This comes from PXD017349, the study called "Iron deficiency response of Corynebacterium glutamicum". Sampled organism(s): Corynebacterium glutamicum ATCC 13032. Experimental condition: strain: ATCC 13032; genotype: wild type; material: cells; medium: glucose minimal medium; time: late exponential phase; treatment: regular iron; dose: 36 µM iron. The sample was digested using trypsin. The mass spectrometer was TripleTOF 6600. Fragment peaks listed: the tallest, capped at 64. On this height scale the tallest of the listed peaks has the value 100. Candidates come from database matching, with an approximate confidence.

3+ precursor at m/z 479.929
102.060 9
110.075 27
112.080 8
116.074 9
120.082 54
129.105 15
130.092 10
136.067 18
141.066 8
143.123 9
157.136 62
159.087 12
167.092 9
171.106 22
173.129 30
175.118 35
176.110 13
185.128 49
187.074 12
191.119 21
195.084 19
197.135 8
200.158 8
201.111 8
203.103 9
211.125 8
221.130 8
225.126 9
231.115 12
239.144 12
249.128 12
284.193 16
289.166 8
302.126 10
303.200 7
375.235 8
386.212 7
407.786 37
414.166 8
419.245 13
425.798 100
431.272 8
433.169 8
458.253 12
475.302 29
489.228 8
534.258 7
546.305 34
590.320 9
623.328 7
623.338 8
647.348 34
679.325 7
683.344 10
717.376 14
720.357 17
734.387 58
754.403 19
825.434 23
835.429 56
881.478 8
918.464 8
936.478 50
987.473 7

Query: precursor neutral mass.
The m/z less the proton mass (1.00728), all multiplied by 3, is 1436.765 Da.

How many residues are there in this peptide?
14 amino acid residues.

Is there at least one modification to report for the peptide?
No, none.

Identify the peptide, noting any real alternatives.
ALVAFTTSGDTAKR
Conf.: confident, 99%
Other possibilities: n/a

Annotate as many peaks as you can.
175.12: y1 +R | 475.30: y4 +TAK | 590.32: y5 +D | 647.35: y6 +G | 734.39: y7 +S | 835.43: y8 +T | 936.48: y9 +T | 185.13: b2 +AL | 284.19: b3 +V | 918.46: y9-18 | 623.33: b13-18^2 | 157.14: a2 | 120.08: imm(F)

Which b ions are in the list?
b2 and b3.

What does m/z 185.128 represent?
m/z 185.128 = b2; the first 2 residues (AL), charge 1+.

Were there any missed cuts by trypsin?
Yes, 1: after K13.